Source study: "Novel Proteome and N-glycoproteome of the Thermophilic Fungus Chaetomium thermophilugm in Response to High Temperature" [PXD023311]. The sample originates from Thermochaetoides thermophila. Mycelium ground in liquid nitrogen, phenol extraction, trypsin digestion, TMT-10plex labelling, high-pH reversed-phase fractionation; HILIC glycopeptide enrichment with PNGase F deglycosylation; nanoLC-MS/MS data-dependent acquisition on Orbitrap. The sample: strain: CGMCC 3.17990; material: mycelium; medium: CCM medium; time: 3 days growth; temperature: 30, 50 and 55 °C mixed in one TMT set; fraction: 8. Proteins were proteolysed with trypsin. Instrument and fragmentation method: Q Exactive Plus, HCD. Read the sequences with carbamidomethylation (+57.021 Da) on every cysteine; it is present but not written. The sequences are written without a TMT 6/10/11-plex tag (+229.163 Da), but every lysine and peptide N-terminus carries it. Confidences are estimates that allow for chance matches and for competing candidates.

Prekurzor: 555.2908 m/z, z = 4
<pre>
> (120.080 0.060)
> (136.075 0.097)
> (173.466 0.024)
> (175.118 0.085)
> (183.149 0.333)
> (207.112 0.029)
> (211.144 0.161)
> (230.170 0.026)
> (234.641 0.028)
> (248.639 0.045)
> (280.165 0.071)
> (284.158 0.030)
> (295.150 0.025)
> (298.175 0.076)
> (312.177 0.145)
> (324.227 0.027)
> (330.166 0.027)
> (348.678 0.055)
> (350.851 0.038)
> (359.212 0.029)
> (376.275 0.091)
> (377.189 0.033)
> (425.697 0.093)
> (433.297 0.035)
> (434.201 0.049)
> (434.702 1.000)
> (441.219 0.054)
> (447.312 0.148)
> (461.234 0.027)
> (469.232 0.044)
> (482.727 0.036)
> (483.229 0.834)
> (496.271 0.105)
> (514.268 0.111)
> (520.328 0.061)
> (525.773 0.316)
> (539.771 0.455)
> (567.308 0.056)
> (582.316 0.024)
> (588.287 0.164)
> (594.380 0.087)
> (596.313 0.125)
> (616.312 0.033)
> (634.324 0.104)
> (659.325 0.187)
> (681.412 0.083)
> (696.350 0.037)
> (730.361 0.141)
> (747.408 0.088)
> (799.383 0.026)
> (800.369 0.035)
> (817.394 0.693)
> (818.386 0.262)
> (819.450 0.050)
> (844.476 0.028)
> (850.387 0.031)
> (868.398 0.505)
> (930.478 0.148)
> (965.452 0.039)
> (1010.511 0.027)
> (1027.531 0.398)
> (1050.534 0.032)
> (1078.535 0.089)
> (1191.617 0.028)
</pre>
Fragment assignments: 120.080 is F immonium; 175.118 is y1; 183.149 is int. PI-CO; 211.144 is int. PI; 230.170 is tag ion; 248.639 is b2++; 280.165 is int. PIS-H2O; 284.158 is b3++; 295.150 is y2-NH3; 298.175 is int. PIS; 312.177 is y2; 324.227 is int. PII; 330.166 is y5++; 348.678 is b4++; 359.212 is b1; 377.189 is b5++; 425.697 is b6-H2O++; 434.702 is b6++; 441.219 is y3; 483.229 is b7++; 496.271 is b2; 514.268 is y9++; 539.771 is b8++; 567.308 is b3; 588.287 is y4; 596.313 is b9++; 659.325 is y5; 696.350 is b4; 730.361 is y6; 799.383 is y7-H2O; 800.369 is y7-NH3; 817.394 is y7; 850.387 is b6-H2O; 868.398 is b6; 930.478 is y8; 965.452 is b7; 1010.511 is y9-NH3; 1027.531 is y9; 1050.534 is a8; 1078.535 is b8; 1191.617 is b9
Peptide call: EHAEGDPIIPISAAFEHR 99%
Modifications: only the fixed ones; Chemical formula: C96[13C]4H153N26[15N]O30; Monoisotopic mass: 2217.1381 Da; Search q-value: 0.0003; Source protein: Obg-like ATPase 1 (CTHT_0053310, G0SDX2); Location: 392-409; Species: Chaetomium thermophilum